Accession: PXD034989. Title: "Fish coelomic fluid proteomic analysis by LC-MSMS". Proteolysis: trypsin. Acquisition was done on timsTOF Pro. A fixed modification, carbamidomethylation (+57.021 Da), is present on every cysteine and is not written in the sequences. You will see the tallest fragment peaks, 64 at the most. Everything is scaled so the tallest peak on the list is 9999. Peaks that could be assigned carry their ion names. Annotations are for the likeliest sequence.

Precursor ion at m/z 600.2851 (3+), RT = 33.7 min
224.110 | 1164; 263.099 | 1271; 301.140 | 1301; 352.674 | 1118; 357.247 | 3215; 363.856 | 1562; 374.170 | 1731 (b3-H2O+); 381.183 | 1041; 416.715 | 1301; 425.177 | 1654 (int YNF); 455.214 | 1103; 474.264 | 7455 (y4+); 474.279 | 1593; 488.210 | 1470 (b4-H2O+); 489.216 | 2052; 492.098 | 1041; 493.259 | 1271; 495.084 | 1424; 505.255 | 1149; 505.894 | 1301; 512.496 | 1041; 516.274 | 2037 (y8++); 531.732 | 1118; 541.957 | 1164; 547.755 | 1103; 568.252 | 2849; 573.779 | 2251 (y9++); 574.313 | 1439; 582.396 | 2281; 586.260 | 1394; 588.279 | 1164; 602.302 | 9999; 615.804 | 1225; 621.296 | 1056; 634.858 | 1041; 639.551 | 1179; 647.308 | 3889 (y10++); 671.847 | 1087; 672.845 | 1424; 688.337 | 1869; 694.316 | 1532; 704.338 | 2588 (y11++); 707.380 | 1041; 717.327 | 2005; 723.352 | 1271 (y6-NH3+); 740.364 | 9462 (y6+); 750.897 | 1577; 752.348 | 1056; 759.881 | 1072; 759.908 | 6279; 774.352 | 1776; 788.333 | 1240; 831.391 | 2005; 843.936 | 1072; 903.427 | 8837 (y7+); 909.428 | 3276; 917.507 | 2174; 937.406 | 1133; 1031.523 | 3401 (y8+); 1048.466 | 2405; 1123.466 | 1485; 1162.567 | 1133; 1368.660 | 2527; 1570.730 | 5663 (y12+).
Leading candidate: EVYNFDKYHEEAVR 99%
Mods: none
Formula: C81H115N21O26
Share of listed intensity explained: 36%
Backbone bonds with an ion: 8 of 13
Order not fixed by the main ion series: E1-V2, H9-E10, E11-R14